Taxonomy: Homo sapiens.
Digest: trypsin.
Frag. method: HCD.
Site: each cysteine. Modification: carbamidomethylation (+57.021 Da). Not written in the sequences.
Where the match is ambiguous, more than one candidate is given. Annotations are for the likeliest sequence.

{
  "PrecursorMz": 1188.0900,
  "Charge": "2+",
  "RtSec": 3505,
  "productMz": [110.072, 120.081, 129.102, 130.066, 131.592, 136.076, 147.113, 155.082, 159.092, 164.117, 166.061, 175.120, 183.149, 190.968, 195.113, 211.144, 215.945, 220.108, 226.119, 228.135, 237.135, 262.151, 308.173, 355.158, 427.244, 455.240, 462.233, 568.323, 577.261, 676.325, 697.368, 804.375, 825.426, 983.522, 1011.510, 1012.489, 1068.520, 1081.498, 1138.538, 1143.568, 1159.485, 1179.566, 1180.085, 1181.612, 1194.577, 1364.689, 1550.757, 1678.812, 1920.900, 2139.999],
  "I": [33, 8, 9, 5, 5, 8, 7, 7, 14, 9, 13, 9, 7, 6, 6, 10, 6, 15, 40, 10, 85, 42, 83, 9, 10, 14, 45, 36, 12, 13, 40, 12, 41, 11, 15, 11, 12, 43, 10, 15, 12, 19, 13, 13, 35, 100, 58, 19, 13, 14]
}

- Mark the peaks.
  y(1)+ +R at 175.12, y(2)+ +S at 262.15, y(4)+ +AE at 462.23, y(5)+ +D at 577.26, y(6)+ +V at 676.33, y(7)+ +Q at 804.38, y(9)+ +NY at 1081.50, y(10)+ +I at 1194.58, y(12)+ +GL at 1364.69, y(13)+ +W at 1550.76, y(14)+ +Q at 1678.81, y(19)++ at 1138.54, b(2)+ +VH at 237.14, b(3)+ +A at 308.17, b(4)+ +F at 455.24, b(5)+ +L at 568.32, b(6)+ +E at 697.37, b(7)+ +Q at 825.43, b(8)+ +W at 1011.51, b(9)+ +G at 1068.52, b(10)+ +L at 1181.61, a(4)+ at 427.24, p-NH3++ at 1179.57, internal-IN at 228.14, immonium H at 110.07, immonium F at 120.08, immonium Y at 136.08, immonium W at 159.09

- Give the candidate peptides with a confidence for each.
  VHAFLEQWGLINYQVDAESR 0.99